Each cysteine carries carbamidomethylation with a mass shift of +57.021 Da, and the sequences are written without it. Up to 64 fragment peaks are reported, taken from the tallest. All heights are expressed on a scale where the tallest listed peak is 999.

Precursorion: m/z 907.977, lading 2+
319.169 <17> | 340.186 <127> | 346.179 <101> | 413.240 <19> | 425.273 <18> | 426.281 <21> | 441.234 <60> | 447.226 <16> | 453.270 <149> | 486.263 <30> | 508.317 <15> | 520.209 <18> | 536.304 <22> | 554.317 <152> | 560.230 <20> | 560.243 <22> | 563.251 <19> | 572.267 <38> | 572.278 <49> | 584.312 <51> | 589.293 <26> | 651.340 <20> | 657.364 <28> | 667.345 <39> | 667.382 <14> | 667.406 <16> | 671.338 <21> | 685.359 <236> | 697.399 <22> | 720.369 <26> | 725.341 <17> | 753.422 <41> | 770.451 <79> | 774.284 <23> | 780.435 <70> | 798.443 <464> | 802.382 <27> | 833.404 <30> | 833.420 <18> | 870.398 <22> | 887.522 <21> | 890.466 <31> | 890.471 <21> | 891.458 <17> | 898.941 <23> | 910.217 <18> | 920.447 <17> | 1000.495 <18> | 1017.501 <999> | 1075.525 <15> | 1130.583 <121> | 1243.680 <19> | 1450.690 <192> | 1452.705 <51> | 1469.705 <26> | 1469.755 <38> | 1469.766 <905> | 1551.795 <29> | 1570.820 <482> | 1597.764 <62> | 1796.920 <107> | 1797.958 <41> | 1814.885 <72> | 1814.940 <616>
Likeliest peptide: MITPELIPSPFAAQGDK
Assignment confidence: 99%
Competing matches: n/a
Formula: C82H131N19O25S
Monoisotopic mass: 1813.9284 Da
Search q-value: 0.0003
Source protein: Tail fiber protein (A0AB39AI84)
Position in protein: 1-17
Precursor neutral mass: 1813.939 Da
Order not fixed by the main ion series: M1-I2, P4-E5, P10-F11, Q14-K17
Fragment assignments:
319.169 <17> <?> | 340.186 <127> <PEL internal> | 346.179 <101> <b3> | 413.240 <19> <?> | 425.273 <18> <?> | 426.281 <21> <?> | 441.234 <60> <ITPE internal> | 447.226 <16> <y4> | 453.270 <149> <PELI internal> | 486.263 <30> <?> | 508.317 <15> <?> | 520.209 <18> <?> | 536.304 <22> <?> | 554.317 <152> <?> | 560.230 <20> <?> | 560.243 <22> <?> | 563.251 <19> <?> | 572.267 <38> <y6-NH3> | 572.278 <49> <b5> | 584.312 <51> <?> | 589.293 <26> <y6> | 651.340 <20> <?> | 657.364 <28> <a6> | 667.345 <39> <b6-H2O> | 667.382 <14> <?> | 667.406 <16> <?> | 671.338 <21> <?> | 685.359 <236> <b6> | 697.399 <22> <?> | 720.369 <26> <?> | 725.341 <17> <?> | 753.422 <41> <?> | 770.451 <79> <a7> | 774.284 <23> <?> | 780.435 <70> <b7-H2O> | 798.443 <464> <b7> | 802.382 <27> <?> | 833.404 <30> <?> | 833.420 <18> <y8> | 870.398 <22> <?> | 887.522 <21> <?> | 890.466 <31> <?> | 890.471 <21> <?> | 891.458 <17> <?> | 898.941 <23> <?> | 910.217 <18> <?> | 920.447 <17> <y9> | 1000.495 <18> <?> | 1017.501 <999> <y10> | 1075.525 <15> <?> | 1130.583 <121> <y11> | 1243.680 <19> <y12> | 1450.690 <192> <?> | 1452.705 <51> <?> | 1469.705 <26> <?> | 1469.755 <38> <?> | 1469.766 <905> <y14> | 1551.795 <29> <?> | 1570.820 <482> <y15> | 1597.764 <62> <?> | 1796.920 <107> <?> | 1797.958 <41> <?> | 1814.885 <72> <?> | 1814.940 <616> <p>

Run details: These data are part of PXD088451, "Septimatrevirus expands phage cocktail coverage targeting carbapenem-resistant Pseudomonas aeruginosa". Digested with trypsin. Instrument | timsTOF HT.